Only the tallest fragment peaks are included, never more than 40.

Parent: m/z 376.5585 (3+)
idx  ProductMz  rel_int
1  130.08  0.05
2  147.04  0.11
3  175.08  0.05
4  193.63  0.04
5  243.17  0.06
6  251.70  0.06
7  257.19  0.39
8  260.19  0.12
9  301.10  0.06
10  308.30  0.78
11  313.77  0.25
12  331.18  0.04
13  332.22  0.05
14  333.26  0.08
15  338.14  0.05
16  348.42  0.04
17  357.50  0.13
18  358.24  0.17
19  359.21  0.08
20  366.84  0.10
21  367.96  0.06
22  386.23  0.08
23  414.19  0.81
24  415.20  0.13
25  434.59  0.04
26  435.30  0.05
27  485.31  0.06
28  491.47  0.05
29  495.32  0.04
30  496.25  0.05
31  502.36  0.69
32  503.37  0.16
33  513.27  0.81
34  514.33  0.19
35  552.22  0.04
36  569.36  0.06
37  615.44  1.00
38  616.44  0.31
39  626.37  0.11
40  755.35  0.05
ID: ANDIVIELLK
Conf.: very strong
Lower-ranked matches: -
PTMs: none
Elemental formula: C51H90N12O16
Cleavages seen: 7 of 9
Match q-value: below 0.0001
Assigned peaks:
130.08 → y1-NH3
147.04 → y1
243.17 → y2-NH3
251.70 → y4²⁺
257.19 → b5²⁺
260.19 → y2
301.10 → b3
308.30 → y5²⁺
313.77 → b6²⁺
358.24 → y6²⁺
386.23 → a4
414.19 → b4
415.20 → b4 iso1
491.47 → b9²⁺
495.32 → b5-H2O
496.25 → b5-NH3
502.36 → y4
503.37 → y4 iso1
513.27 → b5
514.33 → b5 iso1
615.44 → y5
616.44 → y5 iso1
626.37 → b6
755.35 → b7

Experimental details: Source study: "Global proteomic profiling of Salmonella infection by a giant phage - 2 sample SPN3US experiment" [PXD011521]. Protein cleavage by trypsin. Tandem mass spectra were obtained on LTQ Orbitrap Velos. Fragment tolerance: 0.5 m/z.